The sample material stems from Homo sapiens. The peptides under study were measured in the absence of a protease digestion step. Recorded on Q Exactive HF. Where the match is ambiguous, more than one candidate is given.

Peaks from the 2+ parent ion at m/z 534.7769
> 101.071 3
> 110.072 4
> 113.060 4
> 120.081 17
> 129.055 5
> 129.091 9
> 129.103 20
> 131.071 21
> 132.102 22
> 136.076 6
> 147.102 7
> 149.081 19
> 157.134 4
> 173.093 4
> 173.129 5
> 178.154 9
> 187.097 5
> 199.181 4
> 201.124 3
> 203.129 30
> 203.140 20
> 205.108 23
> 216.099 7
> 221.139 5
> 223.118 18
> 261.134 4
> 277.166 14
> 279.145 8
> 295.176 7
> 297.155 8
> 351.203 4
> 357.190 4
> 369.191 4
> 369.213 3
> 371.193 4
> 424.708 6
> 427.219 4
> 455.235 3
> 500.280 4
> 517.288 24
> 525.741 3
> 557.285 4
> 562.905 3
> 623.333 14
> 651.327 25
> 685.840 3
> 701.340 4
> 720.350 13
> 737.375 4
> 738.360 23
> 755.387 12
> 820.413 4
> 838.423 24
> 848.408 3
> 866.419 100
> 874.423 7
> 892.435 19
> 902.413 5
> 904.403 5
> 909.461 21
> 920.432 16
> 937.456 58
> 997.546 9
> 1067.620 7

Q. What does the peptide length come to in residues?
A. It has 9 residues.

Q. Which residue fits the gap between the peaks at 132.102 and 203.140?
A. Measured gap 71.038 versus residue mass 71.037: a match to alanine (A).

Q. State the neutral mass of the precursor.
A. M = (m/z − 1.00728) × 2 = 1067.539 Da.

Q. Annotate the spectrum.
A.
mz,ion
132.10,y1
203.14,y2
357.19,b3
651.33,b5
738.36,b6
866.42,b7
937.46,b8
720.35,b6-H2O
848.41,b7-H2O
424.71,b7-H2O^2
920.43,b8-NH3
173.09,a2
623.33,a5
838.42,a7
909.46,a8
216.10,int SQ
101.07,immonium Q
120.08,immonium F

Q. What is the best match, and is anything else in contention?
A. AERFFSQAL [secure, 99%]